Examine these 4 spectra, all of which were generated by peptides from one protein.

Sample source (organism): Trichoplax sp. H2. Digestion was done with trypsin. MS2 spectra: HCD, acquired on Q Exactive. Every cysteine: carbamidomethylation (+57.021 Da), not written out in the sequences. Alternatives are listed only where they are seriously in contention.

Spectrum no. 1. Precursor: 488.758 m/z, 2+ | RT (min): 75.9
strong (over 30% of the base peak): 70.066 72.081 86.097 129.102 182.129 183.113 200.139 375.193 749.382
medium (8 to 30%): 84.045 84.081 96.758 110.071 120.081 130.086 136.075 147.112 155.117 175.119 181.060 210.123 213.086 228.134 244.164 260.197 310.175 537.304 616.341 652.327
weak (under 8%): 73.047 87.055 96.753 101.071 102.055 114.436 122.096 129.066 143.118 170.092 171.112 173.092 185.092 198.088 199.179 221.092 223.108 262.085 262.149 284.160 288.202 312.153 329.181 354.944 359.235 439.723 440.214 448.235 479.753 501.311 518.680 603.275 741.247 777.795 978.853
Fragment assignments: [(147.112, "y1 +K"), (310.175, "y2 +Y"), (537.304, "y4 +VQ"), (652.327, "y5 +D"), (749.382, "y6 +P"), (375.193, "y6 2+"), (228.134, "b2 +QV"), (440.214, "b4 +PD"), (129.102, "y1-H2O"), (130.086, "y1-NH3"), (210.123, "b2-H2O"), (101.071, "a1"), (200.139, "a2"), (479.753, "parent-H2O 2+"), (185.092, "int(PD-CO)"), (213.086, "int(PD)"), (312.153, "int(VPD)"), (603.275, "int(PDVQY)"), (70.066, "immonium P"), (72.081, "immonium V"), (84.045, "immonium Q-NH3"), (84.081, "immonium K-NH3"), (136.075, "immonium Y")]
What it could be:
- QVPDVQYK | 99%

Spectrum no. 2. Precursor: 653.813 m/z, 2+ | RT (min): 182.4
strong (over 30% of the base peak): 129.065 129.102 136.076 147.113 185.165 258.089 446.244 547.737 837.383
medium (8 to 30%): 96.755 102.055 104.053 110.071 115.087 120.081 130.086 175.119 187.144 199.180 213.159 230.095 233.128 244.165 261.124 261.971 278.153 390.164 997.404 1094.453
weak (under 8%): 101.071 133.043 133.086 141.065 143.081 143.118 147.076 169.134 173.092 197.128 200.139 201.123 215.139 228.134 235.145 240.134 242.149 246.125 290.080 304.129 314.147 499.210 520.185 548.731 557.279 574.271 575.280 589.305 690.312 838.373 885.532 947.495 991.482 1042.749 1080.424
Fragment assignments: [(147.113, "y1 +K"), (278.153, "y2 +M"), (446.244, "y4 +PA"), (575.280, "y5 +E"), (690.312, "y6 +D"), (837.383, "y7 +F"), (997.404, "y8 +C"), (499.210, "y8 2+"), (1094.453, "y9 +P"), (547.737, "y9 2+"), (213.159, "b2 +VL"), (129.102, "y1-H2O"), (130.086, "y1-NH3"), (261.124, "y2-NH3"), (557.279, "y5-H2O"), (185.165, "a2"), (230.095, "int(PC-CO)"), (258.089, "int(PC)"), (520.185, "int(PCFD)"), (102.055, "immonium E"), (104.053, "immonium M"), (120.081, "immonium F"), (133.043, "immonium C(cam)")]
What it could be:
- VLPCFDEPAMK | 99%

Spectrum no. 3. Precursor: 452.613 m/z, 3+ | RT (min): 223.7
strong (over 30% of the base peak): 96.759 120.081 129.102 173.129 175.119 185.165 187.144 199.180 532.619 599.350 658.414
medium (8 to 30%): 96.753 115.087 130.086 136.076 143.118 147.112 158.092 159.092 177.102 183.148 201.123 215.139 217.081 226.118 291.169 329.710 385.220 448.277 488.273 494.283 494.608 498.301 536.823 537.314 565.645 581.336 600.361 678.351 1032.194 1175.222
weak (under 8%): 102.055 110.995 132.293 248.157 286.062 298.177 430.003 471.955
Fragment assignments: [(147.112, "y1 +K"), (248.157, "y2 +T"), (448.277, "y4 +SL"), (658.414, "y6 +PL"), (329.710, "y6 2+"), (600.361, "y11 2+"), (385.220, "b3 +RLD"), (498.301, "b4 +I"), (599.350, "b5 +T"), (129.102, "y1-H2O"), (130.086, "y1-NH3"), (581.336, "b5-H2O"), (291.169, "b5-H2O 2+"), (298.177, "int(TVP)")]
What it could be:
- RLDITVPLSLTK | 99%

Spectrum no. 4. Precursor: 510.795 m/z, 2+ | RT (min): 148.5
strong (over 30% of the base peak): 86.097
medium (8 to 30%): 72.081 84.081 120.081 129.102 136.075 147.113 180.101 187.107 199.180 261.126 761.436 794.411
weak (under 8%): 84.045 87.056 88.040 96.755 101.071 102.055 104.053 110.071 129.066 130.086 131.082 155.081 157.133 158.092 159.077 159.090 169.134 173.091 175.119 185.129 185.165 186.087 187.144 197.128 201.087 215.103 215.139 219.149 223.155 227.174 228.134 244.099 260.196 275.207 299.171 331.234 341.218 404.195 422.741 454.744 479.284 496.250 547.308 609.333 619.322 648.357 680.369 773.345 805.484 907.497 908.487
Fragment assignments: [(175.119, "y1 +R"), (496.250, "y4 +SYA"), (609.333, "y5 +L"), (680.369, "y6 +A"), (794.411, "y7 +N"), (907.497, "y8 +L"), (227.174, "b2 +IL"), (341.218, "b3 +N"), (158.092, "y1-NH3"), (199.180, "a2"), (157.133, "int(AL-CO)"), (185.129, "int(AL)"), (186.087, "int(NA)"), (228.134, "int(LN)"), (299.171, "int(LNA)"), (86.097, "immonium L/I"), (87.056, "immonium N"), (136.075, "immonium Y")]
What it could be:
- ILNALSYAR | 99%
Further peaks fit a co-eluting peptide: LM(ox)LTTDALK, charge 2, m/z 511.28; its peaks: y1 147.113, y2 260.196, b2 261.126, y3 331.234, y5 547.308, y6 648.357, y7 761.436

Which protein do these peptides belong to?
Aminopeptidase (TRIADDRAFT_63982, B3S0G5, Trichoplax adhaerens).

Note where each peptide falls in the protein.
QVPDVQYK (5-12), VLPCFDEPAMK (247-257), RLDITVPLSLTK (695-706), ILNALSYAR (844-852).

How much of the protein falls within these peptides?
The peptides cover 40 of the 976 residues, i.e. 4%.